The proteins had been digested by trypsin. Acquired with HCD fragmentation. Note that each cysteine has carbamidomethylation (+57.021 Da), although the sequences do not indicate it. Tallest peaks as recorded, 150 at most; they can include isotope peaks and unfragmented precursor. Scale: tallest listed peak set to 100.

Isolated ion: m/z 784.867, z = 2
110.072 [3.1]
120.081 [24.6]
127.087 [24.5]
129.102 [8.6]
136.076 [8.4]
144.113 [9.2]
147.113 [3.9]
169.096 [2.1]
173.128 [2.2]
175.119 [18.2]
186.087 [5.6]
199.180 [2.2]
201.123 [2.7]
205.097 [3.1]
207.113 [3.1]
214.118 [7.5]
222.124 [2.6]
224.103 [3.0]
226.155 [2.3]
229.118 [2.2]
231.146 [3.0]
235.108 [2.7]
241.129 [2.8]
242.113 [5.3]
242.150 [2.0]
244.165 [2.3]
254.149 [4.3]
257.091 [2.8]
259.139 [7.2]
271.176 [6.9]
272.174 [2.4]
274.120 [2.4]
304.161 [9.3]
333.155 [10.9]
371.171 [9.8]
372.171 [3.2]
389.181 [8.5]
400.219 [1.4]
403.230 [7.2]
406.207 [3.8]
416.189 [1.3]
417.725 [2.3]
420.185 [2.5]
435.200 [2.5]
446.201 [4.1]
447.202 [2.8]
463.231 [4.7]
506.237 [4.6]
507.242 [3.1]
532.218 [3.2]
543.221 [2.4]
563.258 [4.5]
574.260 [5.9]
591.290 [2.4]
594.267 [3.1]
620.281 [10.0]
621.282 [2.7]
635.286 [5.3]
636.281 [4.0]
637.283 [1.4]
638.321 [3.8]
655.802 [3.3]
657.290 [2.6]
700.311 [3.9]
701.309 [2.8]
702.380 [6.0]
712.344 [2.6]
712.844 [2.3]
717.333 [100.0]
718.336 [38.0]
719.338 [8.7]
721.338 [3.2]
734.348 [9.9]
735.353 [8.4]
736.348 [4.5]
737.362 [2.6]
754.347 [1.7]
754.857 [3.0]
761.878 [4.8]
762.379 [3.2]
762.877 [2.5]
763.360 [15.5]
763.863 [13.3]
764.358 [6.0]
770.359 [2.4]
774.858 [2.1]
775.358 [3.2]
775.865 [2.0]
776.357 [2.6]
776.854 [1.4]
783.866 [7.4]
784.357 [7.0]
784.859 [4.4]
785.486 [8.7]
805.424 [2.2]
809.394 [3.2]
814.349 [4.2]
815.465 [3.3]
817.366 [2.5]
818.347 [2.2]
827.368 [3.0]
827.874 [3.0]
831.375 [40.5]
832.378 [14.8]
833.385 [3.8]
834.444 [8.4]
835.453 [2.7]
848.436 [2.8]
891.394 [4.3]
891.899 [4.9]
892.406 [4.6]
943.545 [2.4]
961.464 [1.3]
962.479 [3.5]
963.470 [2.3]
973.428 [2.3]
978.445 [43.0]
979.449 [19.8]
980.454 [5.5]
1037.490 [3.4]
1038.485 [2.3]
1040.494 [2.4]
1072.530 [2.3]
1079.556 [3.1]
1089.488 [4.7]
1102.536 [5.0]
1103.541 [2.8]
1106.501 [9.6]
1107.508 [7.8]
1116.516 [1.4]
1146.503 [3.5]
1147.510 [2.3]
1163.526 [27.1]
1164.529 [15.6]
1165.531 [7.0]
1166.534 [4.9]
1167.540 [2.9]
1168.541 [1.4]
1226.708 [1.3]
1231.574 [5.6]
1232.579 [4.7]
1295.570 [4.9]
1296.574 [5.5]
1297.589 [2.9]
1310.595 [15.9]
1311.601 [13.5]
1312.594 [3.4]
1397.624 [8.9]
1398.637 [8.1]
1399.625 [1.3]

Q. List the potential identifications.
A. (carb)-KSFGQFNPGCVER (confidence 99%)

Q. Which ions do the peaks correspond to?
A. 120.081 -> imm(F), 144.113 -> a(1), 175.119 -> y(1), 186.087 -> internal GQ, 201.123 -> internal VE-28, 205.097 -> internal FG, 207.113 -> internal SF-28, 229.118 -> internal VE, 231.146 -> a(2), 235.108 -> internal SF, 241.129 -> b(2)-18, 242.113 -> b(2)-17, 259.139 -> b(2), 304.161 -> y(2), 333.155 -> internal FGQ, 389.181 -> b(3)-17, 403.230 -> y(3), 406.207 -> b(3), 416.189 -> y(7)(2+), 420.185 -> internal SFGQ, 446.201 -> b(4)-17, 447.202 -> internal GQFN, 463.231 -> b(4), 543.221 -> internal PGCVE, 563.258 -> y(4), 574.260 -> b(5)-17, 591.290 -> b(5), 620.281 -> y(5), 621.282 -> y(5) isotope, 655.802 -> y(11)(2+), 700.311 -> y(6)-17, 701.309 -> y(6)-17 isotope, 717.333 -> y(6), 718.336 -> y(6) isotope, 719.338 -> y(6) 2nd isotope, 814.349 -> y(7)-17, 831.375 -> y(7), 832.378 -> y(7) isotope, 833.385 -> y(7) 2nd isotope, 978.445 -> y(8), 979.449 -> y(8) isotope, 980.454 -> y(8) 2nd isotope, 1106.501 -> y(9), 1107.508 -> y(9) isotope, 1146.503 -> y(10)-17, 1147.510 -> y(10)-17 isotope, 1163.526 -> y(10), 1164.529 -> y(10) isotope, 1165.531 -> y(10) 2nd isotope, 1166.534 -> y(10) 3rd isotope, 1310.595 -> y(11), 1311.601 -> y(11) isotope, 1312.594 -> y(11) 2nd isotope, 1397.624 -> y(12), 1398.637 -> y(12) isotope